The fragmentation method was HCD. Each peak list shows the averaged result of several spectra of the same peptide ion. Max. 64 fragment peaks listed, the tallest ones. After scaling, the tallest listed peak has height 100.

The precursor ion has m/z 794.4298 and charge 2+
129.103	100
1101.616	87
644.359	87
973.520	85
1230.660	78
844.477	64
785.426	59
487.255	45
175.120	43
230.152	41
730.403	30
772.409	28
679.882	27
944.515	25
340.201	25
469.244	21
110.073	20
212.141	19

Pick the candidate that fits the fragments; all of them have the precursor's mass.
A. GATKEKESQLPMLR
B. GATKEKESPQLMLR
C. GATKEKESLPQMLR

Answer: C (GATKEKESLPQMLR). For the b and y ions, the match counts are 8 for A, 8 for B and 10 for C.

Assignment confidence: very high, 99%
Fragment assignments: [(175.120, "y1"), (212.141, "int. TK-H2O"), (230.152, "int. TK"), (340.201, "b4-H2O"), (469.244, "b5-H2O"), (487.255, "b5"), (644.359, "y5"), (679.882, "y11++"), (730.403, "y12++"), (785.426, "prec-H2O++"), (844.477, "y7"), (944.515, "b9"), (973.520, "y8"), (1101.616, "y9"), (1230.660, "y10")]